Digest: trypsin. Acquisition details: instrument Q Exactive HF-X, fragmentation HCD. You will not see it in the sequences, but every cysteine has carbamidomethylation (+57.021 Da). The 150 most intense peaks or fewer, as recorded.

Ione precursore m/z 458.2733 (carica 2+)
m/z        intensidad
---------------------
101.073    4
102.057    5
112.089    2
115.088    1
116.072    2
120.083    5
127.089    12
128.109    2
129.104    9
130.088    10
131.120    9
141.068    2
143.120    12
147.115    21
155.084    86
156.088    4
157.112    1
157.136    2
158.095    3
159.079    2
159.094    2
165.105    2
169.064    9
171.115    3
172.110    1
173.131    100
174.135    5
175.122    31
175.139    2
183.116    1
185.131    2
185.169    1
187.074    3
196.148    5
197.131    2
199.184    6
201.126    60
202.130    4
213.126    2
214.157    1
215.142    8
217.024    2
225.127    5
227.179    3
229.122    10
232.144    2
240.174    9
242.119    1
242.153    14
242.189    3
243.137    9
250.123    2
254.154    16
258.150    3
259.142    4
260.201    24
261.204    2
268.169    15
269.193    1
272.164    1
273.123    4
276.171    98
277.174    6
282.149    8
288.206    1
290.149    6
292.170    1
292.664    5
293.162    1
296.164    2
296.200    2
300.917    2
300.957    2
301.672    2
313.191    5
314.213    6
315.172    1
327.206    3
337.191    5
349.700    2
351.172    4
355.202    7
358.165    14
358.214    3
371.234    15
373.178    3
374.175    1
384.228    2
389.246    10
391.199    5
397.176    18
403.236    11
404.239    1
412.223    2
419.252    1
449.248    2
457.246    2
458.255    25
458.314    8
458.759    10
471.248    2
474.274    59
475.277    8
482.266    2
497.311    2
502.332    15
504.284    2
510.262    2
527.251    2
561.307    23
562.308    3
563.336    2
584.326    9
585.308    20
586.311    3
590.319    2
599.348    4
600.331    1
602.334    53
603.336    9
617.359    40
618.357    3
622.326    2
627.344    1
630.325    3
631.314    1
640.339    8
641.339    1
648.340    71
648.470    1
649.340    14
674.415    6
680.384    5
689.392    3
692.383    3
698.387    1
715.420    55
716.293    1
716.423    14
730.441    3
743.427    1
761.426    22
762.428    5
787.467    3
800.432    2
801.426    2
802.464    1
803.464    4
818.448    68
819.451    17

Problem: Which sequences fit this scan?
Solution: SLLQAIDR - high

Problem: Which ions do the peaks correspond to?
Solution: 101.073 (imm Q), 112.089 (imm R-NH3), 157.112 (y1-H2O), 158.095 (y1-NH3), 173.131 (a2), 174.135 (a2 iso1), 175.122 (y1), 175.139 (a2 iso2), 183.116 (b2-H2O), 201.126 (b2), 202.130 (b2 iso1), 273.123 (y2-NH3), 290.149 (y2), 292.664 (y5-H2O^2+), 296.200 (b3-H2O), 301.672 (y5^2+), 313.191 (int(LQA)), 314.213 (b3), 349.700 (y6-NH3^2+), 358.214 (y6^2+), 403.236 (y3), 404.239 (y3 iso1), 474.274 (y4), 475.277 (y4 iso1), 584.326 (y5-H2O), 585.308 (y5-NH3), 586.311 (y5-NH3 iso1), 602.334 (y5), 603.336 (y5 iso1), 698.387 (y6-NH3), 715.420 (y6), 716.423 (y6 iso1)

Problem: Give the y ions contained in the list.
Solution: y1, y2, y3, y4, y5 and y6.

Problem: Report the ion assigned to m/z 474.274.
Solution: The peak at m/z 474.274 comes from y4, that is, the last 4 residues (AIDR), charge 1+.

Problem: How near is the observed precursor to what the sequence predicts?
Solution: Using the theoretical m/z of 458.2665, one obtains an error of +14.7 ppm.